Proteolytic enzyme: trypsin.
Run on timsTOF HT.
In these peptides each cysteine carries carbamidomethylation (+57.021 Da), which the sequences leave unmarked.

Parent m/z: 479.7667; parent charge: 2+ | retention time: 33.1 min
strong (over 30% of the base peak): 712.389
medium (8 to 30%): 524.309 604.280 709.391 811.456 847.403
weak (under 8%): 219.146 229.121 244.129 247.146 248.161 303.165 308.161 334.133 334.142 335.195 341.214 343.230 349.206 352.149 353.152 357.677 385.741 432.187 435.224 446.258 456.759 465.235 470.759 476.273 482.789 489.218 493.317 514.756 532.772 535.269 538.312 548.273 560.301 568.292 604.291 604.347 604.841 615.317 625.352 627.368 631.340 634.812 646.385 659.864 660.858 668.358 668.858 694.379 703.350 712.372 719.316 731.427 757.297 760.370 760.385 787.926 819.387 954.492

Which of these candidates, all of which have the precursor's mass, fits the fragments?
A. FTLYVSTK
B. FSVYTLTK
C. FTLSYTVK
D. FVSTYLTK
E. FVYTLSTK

Selected: D, FVSTYLTK.

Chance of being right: 0.98
Fragment assignments:
248.161  y(2) +TK
524.309  y(4) +YL
625.352  y(5) +T
712.389  y(6) +S
811.456  y(7) +V
247.146  b(2) +FV
435.224  b(4) +ST
343.230  y(3)-H2O
694.379  y(6)-H2O
470.759  p-H2O++
334.142  internal STY-H2O
352.149  internal STY
465.235  internal STYL